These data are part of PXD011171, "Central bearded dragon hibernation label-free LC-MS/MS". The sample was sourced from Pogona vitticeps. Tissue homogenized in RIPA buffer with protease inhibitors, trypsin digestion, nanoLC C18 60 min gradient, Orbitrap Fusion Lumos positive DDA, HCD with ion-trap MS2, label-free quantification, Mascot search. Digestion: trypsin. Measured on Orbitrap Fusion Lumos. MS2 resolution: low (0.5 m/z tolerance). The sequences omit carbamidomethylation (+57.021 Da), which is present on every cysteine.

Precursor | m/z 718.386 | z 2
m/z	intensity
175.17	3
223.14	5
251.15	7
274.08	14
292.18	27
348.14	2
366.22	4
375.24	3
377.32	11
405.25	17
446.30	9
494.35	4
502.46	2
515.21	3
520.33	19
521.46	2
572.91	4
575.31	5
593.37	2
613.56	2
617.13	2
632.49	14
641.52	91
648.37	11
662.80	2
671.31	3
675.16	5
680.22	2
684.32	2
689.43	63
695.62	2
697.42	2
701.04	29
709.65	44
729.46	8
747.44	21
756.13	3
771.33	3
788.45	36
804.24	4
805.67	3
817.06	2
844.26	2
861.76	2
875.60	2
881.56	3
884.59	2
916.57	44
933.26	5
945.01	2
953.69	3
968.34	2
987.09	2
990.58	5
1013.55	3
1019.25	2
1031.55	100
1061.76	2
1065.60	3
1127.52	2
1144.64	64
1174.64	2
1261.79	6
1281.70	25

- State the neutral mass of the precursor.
  Using (m/z − 1.00728) × 2, the mass is 1434.757 Da.

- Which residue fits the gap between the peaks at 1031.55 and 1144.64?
  Spacing 113.09 -> leucine or isoleucine (L/I), residue mass 113.08.

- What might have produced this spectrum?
  GPHLDKVGGEALSR
Match probability: 99%

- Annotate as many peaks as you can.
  [(175.17, "y1+ +R"), (375.24, "y3+ +LS"), (446.30, "y4+ +A"), (575.31, "y5+ +E"), (689.43, "y7+ +GG"), (788.45, "y8+ +V"), (916.57, "y9+ +K"), (1031.55, "y10+ +D"), (1144.64, "y11+ +L"), (572.91, "y11++"), (1281.70, "y12+ +H"), (641.52, "y12++"), (292.18, "b3+ +GPH"), (405.25, "b4+ +L"), (520.33, "b5+ +D"), (648.37, "b6+ +K"), (747.44, "b7+ +V"), (990.58, "b10+ +GGE"), (1174.64, "b12+ +AL"), (1261.79, "b13+ +S"), (671.31, "y7-H2O+"), (771.33, "y8-NH3+"), (1013.55, "y10-H2O+"), (274.08, "b3-H2O+"), (729.46, "b7-H2O+"), (377.32, "a4+"), (632.49, "y6+ or y12-H2O++"), (709.65, "prec-H2O++"), (521.46, "b5+ M+1")]

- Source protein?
  Hemoglobin subunit alpha-D-like (LOC110089112, A0A6J0V5V6), residues 19 to 32.

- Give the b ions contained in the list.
  b3, b4, b5, b6, b7, b10, b12 and b13.